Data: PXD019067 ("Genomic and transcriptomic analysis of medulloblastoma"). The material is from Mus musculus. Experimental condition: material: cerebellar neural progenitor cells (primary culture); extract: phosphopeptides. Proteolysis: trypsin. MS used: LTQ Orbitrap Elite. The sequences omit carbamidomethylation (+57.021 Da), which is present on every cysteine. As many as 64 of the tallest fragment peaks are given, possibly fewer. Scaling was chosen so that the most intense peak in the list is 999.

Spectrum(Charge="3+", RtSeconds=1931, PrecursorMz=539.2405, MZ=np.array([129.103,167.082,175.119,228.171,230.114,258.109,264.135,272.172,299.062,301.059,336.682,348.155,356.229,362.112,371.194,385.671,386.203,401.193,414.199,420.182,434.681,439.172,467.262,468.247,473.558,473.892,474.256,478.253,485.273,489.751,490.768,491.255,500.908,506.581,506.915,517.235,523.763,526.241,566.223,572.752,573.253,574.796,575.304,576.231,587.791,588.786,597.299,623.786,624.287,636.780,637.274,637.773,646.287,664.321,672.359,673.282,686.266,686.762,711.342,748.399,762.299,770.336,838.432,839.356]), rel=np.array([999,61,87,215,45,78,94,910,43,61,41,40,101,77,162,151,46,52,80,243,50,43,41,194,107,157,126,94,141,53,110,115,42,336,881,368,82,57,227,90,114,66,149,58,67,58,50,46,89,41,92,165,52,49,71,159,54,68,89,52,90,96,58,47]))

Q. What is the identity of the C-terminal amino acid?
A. Arginine, i.e. R.

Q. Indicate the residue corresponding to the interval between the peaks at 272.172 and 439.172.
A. Observed 167.000, residue mass 166.998, matched to serine (S) with phosphorylation.

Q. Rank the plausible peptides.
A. VKQEPPS[+79.9663]PPHS[+79.9663]PR (very high, 99%)

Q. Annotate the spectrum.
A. y1 = 175.119, b2 = 228.171, int QE-CO = 230.114, int QE = 258.109, y2 = 272.172, y6-H3PO4++ = 336.682, b3 = 356.229, int PPS[+79.9663] = 362.112, y6++ = 385.671, int KQE = 386.203, y7-H3PO4++ = 420.182, y3 = 439.172, b4-H2O = 467.262, b4-NH3 = 468.247, y4-H3PO4 = 478.253, b4 = 485.273, prec-H3PO4+++ = 506.581, y9-H3PO4++ = 517.235, y9++ = 566.223, y5-H3PO4 = 575.304, y4 = 576.231, b11-H3PO4++ = 623.786, y6-H3PO4 = 672.359, y5 = 673.282, y11-NH3++ = 686.266, y11-NH3++ 13C = 686.762, b7-H3PO4 = 748.399, y6 = 770.336, y7-H3PO4 = 839.356

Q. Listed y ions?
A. y1, y2, y3, y4, y5, y6 and y9.

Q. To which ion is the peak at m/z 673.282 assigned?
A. m/z 673.282 is identified as y5, representing the last 5 residues (PHSPR), charge 1+.

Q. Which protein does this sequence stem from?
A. Heat shock factor protein 1 (Hsf1, P38532), residues 297 to 309.